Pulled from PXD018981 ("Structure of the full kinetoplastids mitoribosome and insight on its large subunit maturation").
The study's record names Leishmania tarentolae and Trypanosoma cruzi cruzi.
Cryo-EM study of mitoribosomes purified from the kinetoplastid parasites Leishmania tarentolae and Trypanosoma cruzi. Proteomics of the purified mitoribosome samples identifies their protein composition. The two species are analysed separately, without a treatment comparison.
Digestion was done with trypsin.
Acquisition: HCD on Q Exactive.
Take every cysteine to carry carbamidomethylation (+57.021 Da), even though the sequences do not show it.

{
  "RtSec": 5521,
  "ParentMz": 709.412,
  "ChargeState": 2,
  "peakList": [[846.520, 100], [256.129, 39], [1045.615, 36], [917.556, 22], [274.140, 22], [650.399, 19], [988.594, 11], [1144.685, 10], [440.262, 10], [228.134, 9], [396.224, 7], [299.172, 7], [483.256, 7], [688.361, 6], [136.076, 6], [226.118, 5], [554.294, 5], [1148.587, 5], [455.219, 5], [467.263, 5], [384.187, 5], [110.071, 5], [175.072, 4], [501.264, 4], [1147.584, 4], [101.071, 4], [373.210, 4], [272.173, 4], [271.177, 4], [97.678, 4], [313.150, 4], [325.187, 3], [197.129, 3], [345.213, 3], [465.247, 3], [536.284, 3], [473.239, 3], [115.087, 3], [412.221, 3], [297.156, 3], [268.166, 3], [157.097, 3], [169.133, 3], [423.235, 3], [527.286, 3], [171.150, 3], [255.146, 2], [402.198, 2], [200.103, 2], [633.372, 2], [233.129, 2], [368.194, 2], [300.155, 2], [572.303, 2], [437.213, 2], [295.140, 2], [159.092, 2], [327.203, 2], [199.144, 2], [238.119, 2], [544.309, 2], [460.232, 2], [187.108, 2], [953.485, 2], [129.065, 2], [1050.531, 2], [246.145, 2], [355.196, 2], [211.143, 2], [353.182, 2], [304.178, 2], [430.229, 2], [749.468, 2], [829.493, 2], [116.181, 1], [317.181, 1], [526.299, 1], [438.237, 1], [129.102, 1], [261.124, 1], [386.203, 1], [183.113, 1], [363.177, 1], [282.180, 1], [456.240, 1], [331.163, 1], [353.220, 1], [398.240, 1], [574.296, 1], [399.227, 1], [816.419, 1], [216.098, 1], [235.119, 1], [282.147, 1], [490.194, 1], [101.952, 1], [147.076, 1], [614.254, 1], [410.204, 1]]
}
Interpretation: SSVVGAAPVPLPAPR
Match confidence: very high, 99%
Next best: n/a
Mods: none; Elemental formula: C64H108N18O18; Calculated monoisotopic mass: 1416.8089 Da; Share of listed intensity explained: 73%; Backbone bonds with an ion: 10 of 14; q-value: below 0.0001; Source protein: tRNA/rRNA methyltransferase SpoU type domain-containing protein (LtaPh_3529100, A0A640KZ34); Protein positions: 435-449
What each peak is: {"internal-GA-CO": 101.071, "internal-GA": 129.065, "internal-VG-CO": 129.102, "a2": 147.076, "internal-VG": 157.097, "internal-PV-CO": 169.133, "internal-VV-CO": 171.150, "b2": 175.072, "internal-SV": 187.108, "internal-PV": 197.129, "internal-VV": 199.144, "internal-GAA": 200.103, "internal-PL": 211.143, "internal-VGA": 228.134, "a3": 246.145, "y2-NH3": 255.146, "b3-H2O": 256.129, "internal-APV": 268.166, "y2": 272.173, "b3": 274.140, "internal-LPA": 282.180, "internal-GAAP": 297.156, "internal-VGAA": 299.172, "internal-VVGA": 327.203, "a4": 345.213, "b4-H2O": 355.196, "b4": 373.210, "b5-H2O": 412.221, "y4-NH3": 423.235, "b5": 430.229, "y4": 440.262, "b6-H2O": 483.256, "b6": 501.264, "a7": 544.309, "b7-H2O": 554.294, "b7": 572.303, "y6-NH3": 633.372, "y6": 650.399, "y7": 749.468, "y8-NH3": 829.493, "y8": 846.520, "y9": 917.556, "y10": 988.594, "y11": 1045.615, "y12": 1144.685}
Further peaks fit a co-eluting peptide: YPQSWDTVPPHQPSRSEI (3+, m/z 708.68): b2 261.124, y6 688.361, y7 816.419, y8 953.485, y9 1050.531, y10 1147.584